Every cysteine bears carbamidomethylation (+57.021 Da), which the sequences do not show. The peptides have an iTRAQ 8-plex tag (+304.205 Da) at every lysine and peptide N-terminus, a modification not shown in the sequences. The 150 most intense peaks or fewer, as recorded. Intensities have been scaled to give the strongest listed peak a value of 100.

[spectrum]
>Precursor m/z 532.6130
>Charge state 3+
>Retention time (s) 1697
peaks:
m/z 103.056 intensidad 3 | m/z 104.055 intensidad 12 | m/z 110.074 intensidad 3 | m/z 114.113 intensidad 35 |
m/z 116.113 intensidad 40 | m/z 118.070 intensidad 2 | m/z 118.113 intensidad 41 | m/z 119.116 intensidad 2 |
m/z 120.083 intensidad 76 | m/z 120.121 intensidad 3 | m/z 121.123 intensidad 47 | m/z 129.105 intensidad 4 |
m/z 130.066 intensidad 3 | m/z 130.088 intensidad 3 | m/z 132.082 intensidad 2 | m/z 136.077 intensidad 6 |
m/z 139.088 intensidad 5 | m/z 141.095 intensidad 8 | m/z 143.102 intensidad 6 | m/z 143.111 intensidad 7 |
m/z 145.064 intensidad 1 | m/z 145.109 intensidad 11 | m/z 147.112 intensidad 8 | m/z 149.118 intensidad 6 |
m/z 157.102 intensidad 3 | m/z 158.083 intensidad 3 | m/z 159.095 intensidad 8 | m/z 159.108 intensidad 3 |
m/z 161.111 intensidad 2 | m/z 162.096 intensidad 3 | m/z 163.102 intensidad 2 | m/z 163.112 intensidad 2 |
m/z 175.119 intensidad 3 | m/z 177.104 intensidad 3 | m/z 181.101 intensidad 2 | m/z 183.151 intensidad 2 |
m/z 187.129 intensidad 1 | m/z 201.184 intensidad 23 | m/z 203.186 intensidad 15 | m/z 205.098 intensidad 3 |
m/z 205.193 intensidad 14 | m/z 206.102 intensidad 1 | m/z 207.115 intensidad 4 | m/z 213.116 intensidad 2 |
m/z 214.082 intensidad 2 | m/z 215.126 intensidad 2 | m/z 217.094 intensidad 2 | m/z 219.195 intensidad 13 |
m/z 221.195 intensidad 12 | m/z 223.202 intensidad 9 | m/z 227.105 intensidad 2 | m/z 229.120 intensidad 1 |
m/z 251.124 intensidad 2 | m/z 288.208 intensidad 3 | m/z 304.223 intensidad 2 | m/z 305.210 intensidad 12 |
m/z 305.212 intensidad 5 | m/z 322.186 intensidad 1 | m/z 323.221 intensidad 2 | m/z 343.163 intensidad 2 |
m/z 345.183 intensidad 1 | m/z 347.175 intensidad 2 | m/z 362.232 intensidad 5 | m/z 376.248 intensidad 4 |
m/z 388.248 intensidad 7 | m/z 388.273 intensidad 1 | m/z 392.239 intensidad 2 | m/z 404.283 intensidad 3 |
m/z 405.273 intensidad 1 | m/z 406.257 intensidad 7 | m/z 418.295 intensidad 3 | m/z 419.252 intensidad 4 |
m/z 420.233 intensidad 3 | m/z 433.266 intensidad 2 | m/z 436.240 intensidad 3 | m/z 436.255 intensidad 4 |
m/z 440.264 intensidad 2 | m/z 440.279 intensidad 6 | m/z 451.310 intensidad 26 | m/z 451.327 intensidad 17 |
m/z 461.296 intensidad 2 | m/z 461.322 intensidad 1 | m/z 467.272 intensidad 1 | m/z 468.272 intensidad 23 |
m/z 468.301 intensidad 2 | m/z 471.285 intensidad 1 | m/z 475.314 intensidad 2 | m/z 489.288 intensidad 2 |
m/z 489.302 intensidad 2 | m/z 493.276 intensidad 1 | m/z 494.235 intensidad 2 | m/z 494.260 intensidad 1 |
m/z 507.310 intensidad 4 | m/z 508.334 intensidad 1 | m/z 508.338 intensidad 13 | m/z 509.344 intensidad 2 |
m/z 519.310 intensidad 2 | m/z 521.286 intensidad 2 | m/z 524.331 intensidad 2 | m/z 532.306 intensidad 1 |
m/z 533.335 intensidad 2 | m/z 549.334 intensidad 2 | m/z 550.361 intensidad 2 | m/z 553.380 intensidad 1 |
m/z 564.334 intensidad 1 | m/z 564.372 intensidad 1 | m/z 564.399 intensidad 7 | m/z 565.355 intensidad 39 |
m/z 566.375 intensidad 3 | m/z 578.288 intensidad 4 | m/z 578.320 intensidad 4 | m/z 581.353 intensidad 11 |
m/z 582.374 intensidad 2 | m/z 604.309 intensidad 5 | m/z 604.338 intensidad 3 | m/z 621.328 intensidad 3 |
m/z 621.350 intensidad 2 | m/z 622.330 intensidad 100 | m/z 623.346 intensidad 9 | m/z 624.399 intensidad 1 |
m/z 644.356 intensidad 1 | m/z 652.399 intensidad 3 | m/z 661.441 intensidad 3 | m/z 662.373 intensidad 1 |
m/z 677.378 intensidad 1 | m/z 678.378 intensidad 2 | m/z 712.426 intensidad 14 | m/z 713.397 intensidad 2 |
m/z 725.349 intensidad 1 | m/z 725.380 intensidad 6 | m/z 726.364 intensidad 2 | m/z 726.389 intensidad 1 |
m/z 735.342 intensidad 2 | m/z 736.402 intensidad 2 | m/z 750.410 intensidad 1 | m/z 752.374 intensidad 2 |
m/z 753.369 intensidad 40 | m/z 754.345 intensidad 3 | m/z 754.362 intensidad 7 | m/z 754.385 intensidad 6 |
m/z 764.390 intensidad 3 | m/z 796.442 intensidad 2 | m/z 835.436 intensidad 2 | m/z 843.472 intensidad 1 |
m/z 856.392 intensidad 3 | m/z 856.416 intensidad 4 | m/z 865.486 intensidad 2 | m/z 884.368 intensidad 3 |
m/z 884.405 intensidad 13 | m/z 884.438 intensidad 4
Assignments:
- Imm-M, 104.055
- tag reporter, 114.113
- tag reporter, 116.113
- tag reporter, 118.113
- tag reporter, 119.116
- tag reporter, 120.121
- cleaved tag, 305.210
- b1+, 406.257
- y1+, 451.310
- b2-H2O+, 489.302
- b2+, 507.310
- y2+, 508.338
- y2+ isotope, 509.344
- y3+, 565.355
- b3-H2O+, 604.309
- b3+, 622.330
- y4+, 712.426
- b4+, 753.369
- y5+, 843.472
- a5+, 856.416
- b5+, 884.405
Ranked matches: {"TTDMMFGGK": 0.99}
PTMs: only the fixed ones
Monoisotopic mass: 1594.8309 Da
Precursor mass error: -8.6 ppm
Bonds covered: 8 of 8
Protein: S-adenosyl-L-homocysteine hydrolase NAD binding domain-containing protein (AHCYL2, A0ABI7WU73)
Residues: 283-291
Protein's organism: Felis catus
Neutral mass: 1594.817 Da
Residues the ladder does not order: none

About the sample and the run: The sample was prepared from Felis catus. Tissue lysed in urea/thiourea, trypsin digestion, 8-plex iTRAQ labelling, SCX into 20 fractions, nanoLC on C18, TripleTOF 5600 data-dependent acquisition. Experimental condition: time: 7 days post-infection. The proteins were cleaved with trypsin. Acquisition instrument: TripleTOF 5600.